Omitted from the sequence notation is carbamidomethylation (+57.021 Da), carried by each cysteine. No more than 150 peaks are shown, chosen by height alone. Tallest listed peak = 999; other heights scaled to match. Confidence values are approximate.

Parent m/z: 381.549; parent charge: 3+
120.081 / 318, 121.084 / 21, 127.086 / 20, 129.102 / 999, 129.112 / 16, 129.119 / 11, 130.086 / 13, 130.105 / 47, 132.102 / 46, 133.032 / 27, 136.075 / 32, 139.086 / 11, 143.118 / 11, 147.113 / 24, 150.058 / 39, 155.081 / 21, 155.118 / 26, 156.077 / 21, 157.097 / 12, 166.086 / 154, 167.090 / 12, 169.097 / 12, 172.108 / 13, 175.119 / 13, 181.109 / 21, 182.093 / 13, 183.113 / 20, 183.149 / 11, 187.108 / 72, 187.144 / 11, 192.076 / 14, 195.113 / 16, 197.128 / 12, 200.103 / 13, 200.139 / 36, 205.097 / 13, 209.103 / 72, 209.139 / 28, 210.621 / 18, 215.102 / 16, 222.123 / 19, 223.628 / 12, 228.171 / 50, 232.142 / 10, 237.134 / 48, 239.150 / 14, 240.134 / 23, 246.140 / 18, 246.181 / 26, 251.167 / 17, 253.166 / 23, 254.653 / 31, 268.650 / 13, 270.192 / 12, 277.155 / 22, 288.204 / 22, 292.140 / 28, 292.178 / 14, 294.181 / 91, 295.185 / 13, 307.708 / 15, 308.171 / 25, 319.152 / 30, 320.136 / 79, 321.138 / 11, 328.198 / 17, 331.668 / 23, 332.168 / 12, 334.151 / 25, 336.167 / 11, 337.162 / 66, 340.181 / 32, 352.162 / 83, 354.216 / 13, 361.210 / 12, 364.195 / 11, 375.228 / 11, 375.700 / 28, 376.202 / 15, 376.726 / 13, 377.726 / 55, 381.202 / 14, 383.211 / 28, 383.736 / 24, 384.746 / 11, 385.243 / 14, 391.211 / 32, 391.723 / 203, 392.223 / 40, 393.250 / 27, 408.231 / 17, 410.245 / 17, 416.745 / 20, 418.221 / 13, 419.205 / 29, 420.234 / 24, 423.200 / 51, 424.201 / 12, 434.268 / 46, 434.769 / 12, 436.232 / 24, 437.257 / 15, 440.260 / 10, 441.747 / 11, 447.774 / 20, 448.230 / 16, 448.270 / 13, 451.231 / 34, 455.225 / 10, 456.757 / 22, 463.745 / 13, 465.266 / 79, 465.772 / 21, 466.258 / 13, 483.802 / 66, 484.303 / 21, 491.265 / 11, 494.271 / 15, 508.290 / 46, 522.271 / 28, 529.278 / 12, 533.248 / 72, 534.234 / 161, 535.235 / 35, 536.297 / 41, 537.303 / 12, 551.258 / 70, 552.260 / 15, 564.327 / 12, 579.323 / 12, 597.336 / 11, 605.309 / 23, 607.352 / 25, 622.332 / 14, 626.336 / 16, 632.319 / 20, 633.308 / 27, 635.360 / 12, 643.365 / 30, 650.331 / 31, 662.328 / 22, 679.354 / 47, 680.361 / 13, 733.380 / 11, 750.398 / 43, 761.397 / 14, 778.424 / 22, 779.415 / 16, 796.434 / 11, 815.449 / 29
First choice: AKQAHVDVKF
Posterior probability: 99%
Other candidates: nothing close
Mods: none; Formula: C52H83N15O14; Theoretical neutral mass: 1141.6244 Da; Protein: Succinate--CoA ligase [ADP-forming] subunit beta, mitochondrial (SUCLA2, Q9P2R7); Location: 450-459; Stretches of unproven order: A1-K2, A4-H5
What each peak is:
y1 +F: 166.086
y2 +K: 294.181
y3 +V: 393.250
y3^2: 197.128
y5 +VD: 607.352
y7 +AH: 815.449
y7^2: 408.231
b2 +AK: 200.139
b3 +Q: 328.198
b5 +AH: 536.297
b5^2: 268.650
b6 +V: 635.360
b7 +D: 750.398
b7^2: 375.700
y2-NH3: 277.155
y6-NH3^2: 364.195
y8-NH3^2: 463.745
b2-NH3: 183.113
b7-NH3: 733.380
imm. F: 120.081
imm. F 13C: 121.084
y1 13C: 167.090
y2 13C: 295.185
b7^2 13C: 376.202
b5 13C: 537.303

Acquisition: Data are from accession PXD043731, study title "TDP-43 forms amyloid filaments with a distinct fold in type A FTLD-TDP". The sample originates from Homo sapiens. The proteins had been digested by chymotrypsin. Which instrument and fragmentation? Orbitrap Eclipse and HCD.